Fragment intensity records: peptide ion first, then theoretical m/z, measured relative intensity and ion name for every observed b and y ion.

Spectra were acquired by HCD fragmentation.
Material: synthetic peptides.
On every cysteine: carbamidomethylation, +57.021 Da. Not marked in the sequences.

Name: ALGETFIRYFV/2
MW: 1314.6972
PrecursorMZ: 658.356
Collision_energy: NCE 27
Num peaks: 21
118.086 3 y1
185.128 32 b2
242.150 14 b3
265.155 8 y2
371.193 7 b4
428.218 1 y3
444.751 5 b8^2
472.240 4 b5
473.263 3 y7^2
526.282 1 b9^2
584.319 22 y4
619.309 5 b6
622.837 1 y10^2
697.403 23 y5
844.472 29 y6
888.494 9 b8
945.519 52 y7
1051.557 15 b9
1074.562 12 y8
1131.583 100 y9
1198.625 5 b10

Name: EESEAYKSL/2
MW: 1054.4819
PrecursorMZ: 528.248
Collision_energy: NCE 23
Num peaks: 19
132.102 22 y1
219.134 46 y2
259.092 41 b2
346.124 4 b3
347.229 74 y3
355.690 2 y6^2
399.206 37 y7^2
462.701 2 b8^2
463.727 3 y8^2
475.167 5 b4
510.292 65 y4
546.204 5 b5
581.329 100 y5
709.268 9 b6
710.372 29 y6
797.404 96 y7
837.362 5 b7
924.395 8 b8
926.447 4 y8

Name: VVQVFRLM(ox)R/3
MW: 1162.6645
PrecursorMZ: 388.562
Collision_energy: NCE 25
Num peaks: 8
175.119 2 y1
199.144 9 b2
327.203 2 b3
369.708 5 y5^2
419.242 15 y6^2
435.238 1 y3
483.271 100 y7^2
532.805 43 y8^2

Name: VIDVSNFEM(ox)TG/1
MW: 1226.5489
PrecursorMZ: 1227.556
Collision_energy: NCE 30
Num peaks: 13
177.087 7 y2
213.160 21 b2
324.122 41 y3
328.187 100 b3
427.255 27 b4
453.165 12 y4
514.287 14 b5
600.233 12 y5
628.330 10 b6
714.276 7 y6
775.398 43 b7
801.308 5 y7
904.441 9 b8